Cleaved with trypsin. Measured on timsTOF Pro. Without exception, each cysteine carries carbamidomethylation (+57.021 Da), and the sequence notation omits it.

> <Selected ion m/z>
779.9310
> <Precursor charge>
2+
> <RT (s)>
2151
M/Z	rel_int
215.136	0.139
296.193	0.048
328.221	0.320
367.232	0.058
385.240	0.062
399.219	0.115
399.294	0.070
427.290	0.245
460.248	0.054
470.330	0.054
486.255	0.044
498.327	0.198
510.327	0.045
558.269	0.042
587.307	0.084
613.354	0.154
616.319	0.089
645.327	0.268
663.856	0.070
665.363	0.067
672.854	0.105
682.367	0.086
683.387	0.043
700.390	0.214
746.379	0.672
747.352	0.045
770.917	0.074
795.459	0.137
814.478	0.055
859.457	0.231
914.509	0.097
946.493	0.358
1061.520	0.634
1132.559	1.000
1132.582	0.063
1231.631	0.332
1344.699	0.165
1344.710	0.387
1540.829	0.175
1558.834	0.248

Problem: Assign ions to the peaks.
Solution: 215.136: b2, 328.221: b3, 399.294: a4, 427.290: b4, 460.248: y4, 470.330: a5, 498.327: b5, 558.269: y11-NH3++, 613.354: b6, 616.319: y12++, 645.327: y6, 663.856: y13-H2O++, 672.854: y13++, 682.367: b7-H2O, 700.390: b7, 746.379: y7, 770.917: p-H2O++, 795.459: b8-H2O, 859.457: y8, 914.509: b9, 946.493: y9, 1061.520: y10, 1132.559: y11, 1231.631: y12, 1344.710: y13, 1558.834: p

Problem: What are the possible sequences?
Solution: TILVADSLTGQDAVR, 90%

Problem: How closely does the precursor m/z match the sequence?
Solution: Using the theoretical m/z of 779.9254, one obtains an error of +7.2 ppm.

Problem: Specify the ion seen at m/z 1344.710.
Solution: At m/z 1344.710 the ion is y13, which denotes the last 13 residues (LVADSLTGQDAVR), charge 1+.

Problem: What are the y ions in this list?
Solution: y4, y6, y7, y8, y9, y10, y11, y12 and y13.